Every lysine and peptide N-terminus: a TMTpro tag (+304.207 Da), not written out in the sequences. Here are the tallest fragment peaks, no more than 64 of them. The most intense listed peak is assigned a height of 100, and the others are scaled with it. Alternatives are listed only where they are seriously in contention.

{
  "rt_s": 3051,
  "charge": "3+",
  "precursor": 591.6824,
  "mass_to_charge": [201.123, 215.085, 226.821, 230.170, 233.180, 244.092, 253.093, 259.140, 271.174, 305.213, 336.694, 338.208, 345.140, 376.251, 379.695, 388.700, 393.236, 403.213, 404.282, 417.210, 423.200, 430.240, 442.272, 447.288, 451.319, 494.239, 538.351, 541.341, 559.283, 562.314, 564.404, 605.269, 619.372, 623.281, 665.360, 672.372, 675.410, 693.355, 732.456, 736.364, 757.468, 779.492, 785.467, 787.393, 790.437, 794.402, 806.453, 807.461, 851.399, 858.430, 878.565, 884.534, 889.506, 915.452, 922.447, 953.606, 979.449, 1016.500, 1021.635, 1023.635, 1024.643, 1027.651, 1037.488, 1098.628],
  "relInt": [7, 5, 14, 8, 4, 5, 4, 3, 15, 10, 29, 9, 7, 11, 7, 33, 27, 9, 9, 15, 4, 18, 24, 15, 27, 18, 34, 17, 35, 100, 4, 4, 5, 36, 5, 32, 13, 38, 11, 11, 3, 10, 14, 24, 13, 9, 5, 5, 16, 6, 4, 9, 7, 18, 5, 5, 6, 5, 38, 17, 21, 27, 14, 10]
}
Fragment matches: 451.32 is y1+ | 538.35 is y2+ | 675.41 is y3+ | 338.21 is y3++ | 790.44 is y4+ | 889.51 is y5+ | 442.27 is b1+ | 541.34 is b2+ | 271.17 is b2++ | 336.69 is b3++ | 785.47 is b4+ | 393.24 is b4++ | 884.53 is b5+ | 1098.63 is b7+ | 757.47 is a4+ | 305.21 is whole tag
Plausible peptides:
1. HVMLVVDHSK (very high)
Cleavages seen: 9 of 9
Measured neutral mass: 1772.025 Da
Probably co-isolated: AADMTGADIEAM(+15.99)TR [z=3] - 423.20 is y3+ | 447.29 is b2+ | 494.24 is y4+ | 562.31 is b3+ | 623.28 is y5+ | 693.36 is b4+ | 736.36 is y6+ | 794.40 is b5+ | 979.45 is y9+ | 1037.49 is b8+

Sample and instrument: The sample was digested using trypsin. The spectra were recorded on Orbitrap Fusion Lumos.